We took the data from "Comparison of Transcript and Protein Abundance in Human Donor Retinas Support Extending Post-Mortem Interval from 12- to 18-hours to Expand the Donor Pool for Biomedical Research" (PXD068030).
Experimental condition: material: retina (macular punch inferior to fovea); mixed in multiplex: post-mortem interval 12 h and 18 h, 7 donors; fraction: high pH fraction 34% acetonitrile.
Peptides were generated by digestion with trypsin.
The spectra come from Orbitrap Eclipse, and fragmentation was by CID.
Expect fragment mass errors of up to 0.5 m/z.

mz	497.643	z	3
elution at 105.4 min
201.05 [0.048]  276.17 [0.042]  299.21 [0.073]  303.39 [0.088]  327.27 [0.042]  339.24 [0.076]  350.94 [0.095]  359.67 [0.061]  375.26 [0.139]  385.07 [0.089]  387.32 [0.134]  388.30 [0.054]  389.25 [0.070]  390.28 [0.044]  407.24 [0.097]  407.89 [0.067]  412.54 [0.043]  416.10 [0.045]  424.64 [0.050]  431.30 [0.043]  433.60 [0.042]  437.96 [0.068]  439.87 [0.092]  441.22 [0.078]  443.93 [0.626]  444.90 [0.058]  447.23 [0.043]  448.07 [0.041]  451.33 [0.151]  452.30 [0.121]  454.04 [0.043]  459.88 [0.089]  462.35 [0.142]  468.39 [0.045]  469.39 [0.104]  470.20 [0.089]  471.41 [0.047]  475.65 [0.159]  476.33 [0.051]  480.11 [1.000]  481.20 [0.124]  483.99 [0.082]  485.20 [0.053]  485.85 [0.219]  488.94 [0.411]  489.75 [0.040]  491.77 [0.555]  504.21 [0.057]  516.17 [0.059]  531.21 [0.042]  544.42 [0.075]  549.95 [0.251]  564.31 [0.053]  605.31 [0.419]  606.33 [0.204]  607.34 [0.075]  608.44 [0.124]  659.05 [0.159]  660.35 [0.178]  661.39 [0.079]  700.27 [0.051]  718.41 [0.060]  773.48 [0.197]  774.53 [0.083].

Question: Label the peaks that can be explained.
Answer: [(276.17, "y2"), (303.39, "y5++"), (359.67, "y6++"), (375.26, "y3"), (443.93, "b5++"), (491.77, "prec-H2O+++"), (504.21, "y4"), (549.95, "b7-H2O++"), (605.31, "y5"), (606.33, "y5 13C"), (608.44, "b8++"), (659.05, "b9++"), (660.35, "b3"), (661.39, "b3 13C"), (718.41, "y6"), (773.48, "b4"), (774.53, "b4 13C")]

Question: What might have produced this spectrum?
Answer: (tmtpro)-ILELLTEVTR
Match confidence: 99%
Also possible: -

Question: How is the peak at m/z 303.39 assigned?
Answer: The peak at m/z 303.39 is assigned to y5++, which represents the last 5 residues (TEVTR), charge 2+.